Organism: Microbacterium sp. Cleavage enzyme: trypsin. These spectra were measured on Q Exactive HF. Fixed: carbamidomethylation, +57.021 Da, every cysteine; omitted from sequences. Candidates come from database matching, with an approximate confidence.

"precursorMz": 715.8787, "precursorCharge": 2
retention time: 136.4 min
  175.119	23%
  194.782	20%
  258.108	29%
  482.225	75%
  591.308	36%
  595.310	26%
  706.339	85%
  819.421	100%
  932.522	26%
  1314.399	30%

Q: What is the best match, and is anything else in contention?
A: QLEQLLDSLSER
How sure: 0.99

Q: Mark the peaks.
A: 819.421 y7; 706.339 y6; 482.225 b4-17; 591.308 y5; 258.108 int EQ; 595.310 y10(2+); 932.522 y8; 175.119 y1

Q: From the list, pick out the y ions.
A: y1, y5, y6, y7, y8 and y10.

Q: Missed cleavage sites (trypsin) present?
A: Count: 0.

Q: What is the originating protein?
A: RNA polymerase sigma factor (NMQ05_08380, A0ACD4BAZ8, Microbacterium maritypicum), residues 343 to 354.

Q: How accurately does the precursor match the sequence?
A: Theoretical m/z 715.8779; mass error +1.1 ppm.